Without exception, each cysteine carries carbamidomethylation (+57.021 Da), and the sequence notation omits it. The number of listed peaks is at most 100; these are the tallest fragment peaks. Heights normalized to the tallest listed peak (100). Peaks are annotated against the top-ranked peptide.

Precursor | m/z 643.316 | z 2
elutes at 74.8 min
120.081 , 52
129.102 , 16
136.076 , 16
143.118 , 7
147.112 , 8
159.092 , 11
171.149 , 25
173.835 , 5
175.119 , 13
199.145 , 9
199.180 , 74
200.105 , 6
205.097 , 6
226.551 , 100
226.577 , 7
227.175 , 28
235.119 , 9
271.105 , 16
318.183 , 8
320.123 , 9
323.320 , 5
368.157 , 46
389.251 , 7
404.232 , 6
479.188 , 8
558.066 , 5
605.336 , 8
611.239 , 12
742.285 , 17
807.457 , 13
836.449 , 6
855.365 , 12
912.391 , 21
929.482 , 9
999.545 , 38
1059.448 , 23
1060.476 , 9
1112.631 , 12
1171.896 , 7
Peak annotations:
ion	m/z
imm(F)	120.08
a2	199.18
internal FG	205.10
b2	227.18
internal PH	235.12
y2	271.11
internal IFG	318.18
y3	368.16
y4-H2O	479.19
y5	611.24
y6	742.29
y7	855.37
y8	912.39
y9	1059.45
Interpretation: IIFGLMNEPHD (prob. 70%) / IIFGIMNEPHD (prob. 25%)
The I/L forms fit the peaks equally well.

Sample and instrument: Biological source: Fomitopsis pinicola. The peptides result from digestion with trypsin. The measurements were made on Orbitrap Exploris 480.